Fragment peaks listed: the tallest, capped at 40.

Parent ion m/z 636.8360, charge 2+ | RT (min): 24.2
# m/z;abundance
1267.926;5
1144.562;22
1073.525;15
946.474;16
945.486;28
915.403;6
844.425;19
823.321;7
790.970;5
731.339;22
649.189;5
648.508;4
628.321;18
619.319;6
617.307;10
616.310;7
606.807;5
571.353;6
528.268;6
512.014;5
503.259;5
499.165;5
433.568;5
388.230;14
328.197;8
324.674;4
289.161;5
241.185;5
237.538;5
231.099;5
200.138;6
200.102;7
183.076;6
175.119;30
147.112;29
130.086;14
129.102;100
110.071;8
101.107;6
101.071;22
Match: KAQTLNNN[Deamidated]VNR
Confidence: fairly confident, 85%
Not ruled out: KAQTLN[Deamidated]NNVNR [doubtful, 10%]
Same sequence; the site is what is uncertain.
Modifications: deamidation on N8
Elemental formula: C51H89N19O19
Intensity explained: 48%
Backbone bonds with an ion: 10 of 10
Source protein: Laminin subunit alpha-3 (LAMA3, Q16787)
Protein positions: 1915-1925
Neutral mass: 1271.657 Da
What each peak is (best match):
- 101.071: immonium Q
- 101.107: a1+
- 175.119: y1+
- 200.102: internal AQ
- 200.138: b2+
- 289.161: y2+
- 328.197: b3+
- 388.230: y3+
- 503.259: y4+
- 528.268: y9-H2O++
- 617.307: y5+
- 628.321: precursor-NH3++
- 731.339: y6+
- 844.425: y7+
- 945.486: y8+
- 1073.525: y9+
- 1144.562: y10+

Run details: The biological material was derived from Homo sapiens. The protein sample was treated with trypsin for digestion. The spectra were recorded with HCD fragmentation.